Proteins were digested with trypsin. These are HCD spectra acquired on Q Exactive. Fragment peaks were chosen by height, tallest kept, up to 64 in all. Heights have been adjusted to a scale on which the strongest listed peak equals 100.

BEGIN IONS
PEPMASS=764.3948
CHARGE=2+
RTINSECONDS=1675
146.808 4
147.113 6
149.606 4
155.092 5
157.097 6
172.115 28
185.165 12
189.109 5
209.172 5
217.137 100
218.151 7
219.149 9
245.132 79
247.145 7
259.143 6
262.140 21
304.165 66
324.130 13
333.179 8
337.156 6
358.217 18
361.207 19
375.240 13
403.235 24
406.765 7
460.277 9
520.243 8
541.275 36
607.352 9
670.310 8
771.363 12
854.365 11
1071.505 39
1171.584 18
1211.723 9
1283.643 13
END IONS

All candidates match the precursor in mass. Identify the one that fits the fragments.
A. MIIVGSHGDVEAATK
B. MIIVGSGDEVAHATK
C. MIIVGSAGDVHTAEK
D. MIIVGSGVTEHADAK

D: MIIVGSGVTEHADAK. In terms of matched b and y ions, the counts are 5 for A, 5 for B, 5 for C and 10 for D.

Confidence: 0.99
Labelled peaks:
* 147.113 = y1 +K
* 218.151 = y2 +A
* 333.179 = y3 +D
* 541.275 = y5 +HA
* 670.310 = y6 +E
* 771.363 = y7 +T
* 1071.505 = y11
* 1283.643 = y13 +IV
* 245.132 = b2 +MI
* 358.217 = b3 +I
* 217.137 = a2
* 157.097 = VG internal
* 324.130 = HAD internal